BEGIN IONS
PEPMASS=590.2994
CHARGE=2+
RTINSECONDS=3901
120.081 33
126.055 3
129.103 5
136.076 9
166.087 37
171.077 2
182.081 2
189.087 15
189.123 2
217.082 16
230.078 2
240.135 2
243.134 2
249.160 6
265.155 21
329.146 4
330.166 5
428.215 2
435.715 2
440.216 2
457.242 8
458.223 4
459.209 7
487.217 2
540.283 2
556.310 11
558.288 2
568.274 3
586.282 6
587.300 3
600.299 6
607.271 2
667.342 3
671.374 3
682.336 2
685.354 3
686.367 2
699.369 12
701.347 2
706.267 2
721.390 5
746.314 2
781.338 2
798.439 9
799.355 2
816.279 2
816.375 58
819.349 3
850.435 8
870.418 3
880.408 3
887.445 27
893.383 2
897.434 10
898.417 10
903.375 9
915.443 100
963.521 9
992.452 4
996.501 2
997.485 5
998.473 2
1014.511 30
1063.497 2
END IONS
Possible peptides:
1. SEIEKNDVVF - 99%
Molecular formula: C52H82N12O19
Precursor error: +2.0 ppm
Intensity explained: 76%
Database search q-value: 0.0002
Measured neutral mass: 1178.584 Da
Peak identities: b8 at 915.443, b7 at 816.375, y1 at 166.087, immonium F at 120.081, b9 at 1014.511, a8 at 887.445, y2 at 265.155, b2 at 217.082, a2 at 189.087, b8-H2O at 897.434, b8-NH3 at 898.417, y8 at 963.521, y7 at 850.435, KNDV internal at 457.242, b4 at 459.209, b3 at 330.166, y6 at 721.390, b9-NH3 at 997.485, b8++ at 458.223, NDV internal at 329.146, b5 at 587.300, NDVV internal at 428.215, EI internal at 243.134, b9-H2O at 996.501, EKND internal at 487.217, b7-NH3 at 799.355, ND internal at 230.078, b6 at 701.347

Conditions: The sample under study is from Homo sapiens. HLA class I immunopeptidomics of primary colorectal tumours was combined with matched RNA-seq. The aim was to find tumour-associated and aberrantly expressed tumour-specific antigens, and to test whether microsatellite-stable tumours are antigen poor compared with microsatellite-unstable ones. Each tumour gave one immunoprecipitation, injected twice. The peptides were not produced by a protease digestion step. The measurements were made on Orbitrap Ascend.